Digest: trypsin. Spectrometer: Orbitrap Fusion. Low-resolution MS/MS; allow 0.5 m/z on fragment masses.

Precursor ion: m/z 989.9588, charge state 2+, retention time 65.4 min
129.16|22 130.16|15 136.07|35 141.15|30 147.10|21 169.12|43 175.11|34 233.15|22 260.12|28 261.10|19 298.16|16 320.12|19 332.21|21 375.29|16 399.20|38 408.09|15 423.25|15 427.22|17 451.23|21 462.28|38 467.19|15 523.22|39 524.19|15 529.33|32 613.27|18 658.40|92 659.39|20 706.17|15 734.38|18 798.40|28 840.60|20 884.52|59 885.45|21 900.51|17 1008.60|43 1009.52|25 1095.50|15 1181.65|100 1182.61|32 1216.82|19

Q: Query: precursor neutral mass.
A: With 1.00728 as the proton mass, (m/z − 1.00728) × 2 = 1977.903 Da.

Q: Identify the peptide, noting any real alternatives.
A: {"APYFDGM[Oxidation]PAEPEPVSDIK": "99%"}

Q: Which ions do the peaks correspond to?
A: 129.16 -> y1-H2O, 136.07 -> immonium Y, 141.15 -> a2, 147.10 -> y1, 169.12 -> b2, 260.12 -> y2, 332.21 -> b3, 375.29 -> y3, 451.23 -> a4, 462.28 -> y4, 658.40 -> y6, 659.39 -> y6 M+1, 798.40 -> b7, 884.52 -> y8, 885.45 -> y8 M+1, 1095.50 -> b10, 1181.65 -> y11, 1182.61 -> y11 M+1

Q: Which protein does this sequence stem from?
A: Aconitate hydratase A (acnA, A0QX20), residues 687 to 704.

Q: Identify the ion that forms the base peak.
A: m/z 1181.65 is identified as y11, representing the last 11 residues (PAEPEPVSDIK), charge 1+.